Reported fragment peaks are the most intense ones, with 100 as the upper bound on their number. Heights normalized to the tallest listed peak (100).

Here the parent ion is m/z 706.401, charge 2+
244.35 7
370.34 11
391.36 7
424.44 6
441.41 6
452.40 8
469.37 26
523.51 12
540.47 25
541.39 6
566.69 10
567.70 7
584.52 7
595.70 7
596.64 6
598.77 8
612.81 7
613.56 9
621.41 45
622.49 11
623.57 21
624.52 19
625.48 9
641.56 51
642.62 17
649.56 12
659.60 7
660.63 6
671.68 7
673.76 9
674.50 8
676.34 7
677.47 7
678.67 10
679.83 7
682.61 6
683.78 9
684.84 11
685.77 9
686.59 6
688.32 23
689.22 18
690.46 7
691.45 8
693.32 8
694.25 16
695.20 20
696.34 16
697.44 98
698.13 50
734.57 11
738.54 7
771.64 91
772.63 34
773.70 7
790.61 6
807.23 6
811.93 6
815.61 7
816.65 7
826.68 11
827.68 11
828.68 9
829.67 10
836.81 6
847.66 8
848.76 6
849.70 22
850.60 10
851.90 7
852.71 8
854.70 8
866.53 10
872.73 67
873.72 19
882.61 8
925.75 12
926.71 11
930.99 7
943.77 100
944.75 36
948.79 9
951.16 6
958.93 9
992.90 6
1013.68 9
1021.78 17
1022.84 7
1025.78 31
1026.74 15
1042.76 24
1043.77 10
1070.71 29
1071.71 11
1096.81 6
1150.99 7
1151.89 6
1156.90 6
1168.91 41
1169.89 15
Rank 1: AGQLVATPSPVFPK
ID confidence: 99%
Close rivals: n/a
Theoretical neutral mass: 1410.7871 Da | Explained intensity: 53% | Bonds covered: 7 of 13 | Precursor neutral mass: 1410.787 Da
Identified fragments: 244.35 (y2+), 370.34 (b4+), 391.36 (y3+), 441.41 (a5+), 452.40 (b5-NH3+), 469.37 (b5+), 523.51 (b6-NH3+), 540.47 (b6+), 541.39 (b6+ isotope), 613.56 (a7+), 623.57 (b7-H2O+), 641.56 (b7+), 642.62 (b7+ isotope), 674.50 (y6+), 697.44 (prec-H2O++), 738.54 (b8+), 771.64 (y7+), 772.63 (y7+ isotope), 854.70 (y8-H2O+), 872.73 (y8+), 873.72 (y8+ isotope), 943.77 (y9+), 944.75 (y9+ isotope), 1021.78 (b11+), 1022.84 (b11+ isotope), 1025.78 (y10-NH3+), 1026.74 (y10-NH3+ isotope), 1042.76 (y10+), 1043.77 (y10+ isotope), 1168.91 (b12+), 1169.89 (b12+ isotope)

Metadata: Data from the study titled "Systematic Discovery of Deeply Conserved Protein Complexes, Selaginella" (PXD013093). The sample derives from Selaginella moellendorffii. Experimental condition: run type: fraction series; material: green tissue; extract: native protein extract, size exclusion chromatography; fraction: SEC fraction 20. Peptides were generated by digestion with trypsin. Recorded on Orbitrap Fusion Lumos. Low-resolution MS/MS; allow 0.5 m/z on fragment masses.